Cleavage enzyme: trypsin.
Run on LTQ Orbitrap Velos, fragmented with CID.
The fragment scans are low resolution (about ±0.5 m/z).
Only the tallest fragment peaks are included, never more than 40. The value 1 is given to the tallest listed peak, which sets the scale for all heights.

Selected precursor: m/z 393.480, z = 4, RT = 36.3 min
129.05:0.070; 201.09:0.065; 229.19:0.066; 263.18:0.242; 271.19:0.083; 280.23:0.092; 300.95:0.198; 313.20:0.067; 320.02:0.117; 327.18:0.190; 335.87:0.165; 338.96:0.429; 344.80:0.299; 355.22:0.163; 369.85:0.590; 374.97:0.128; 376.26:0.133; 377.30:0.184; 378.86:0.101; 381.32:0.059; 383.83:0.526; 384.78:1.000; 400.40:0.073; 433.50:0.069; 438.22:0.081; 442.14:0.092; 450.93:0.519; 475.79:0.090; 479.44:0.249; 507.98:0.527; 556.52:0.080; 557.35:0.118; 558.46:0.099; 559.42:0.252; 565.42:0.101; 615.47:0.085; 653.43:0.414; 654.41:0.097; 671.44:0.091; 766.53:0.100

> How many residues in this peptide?
Its length is 14 residues.

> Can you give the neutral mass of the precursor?
The m/z less the proton mass (1.00728), all multiplied by 4, is 1569.891 Da.

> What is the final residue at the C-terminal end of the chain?
K, lysine.

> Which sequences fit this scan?
KLLSDGGLVEHFKK
Match confidence: very high

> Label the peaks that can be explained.
129.05 → y1-H2O
280.23 → y4^2+
320.02 → y8^3+
327.18 → b7-H2O^2+ or a3
338.96 → y9^3+
344.80 → y5^2+
355.22 → b3
383.83 → b8-H2O^2+ or b11^3+
400.40 → y11-H2O^3+
433.50 → b9-H2O^2+
450.93 → y7^2+
475.79 → b13^3+ or y13-H2O^3+
479.44 → y8^2+
507.98 → y9^2+
556.52 → y10-H2O^2+
557.35 → b5
559.42 → y4
565.42 → y10^2+
671.44 → b7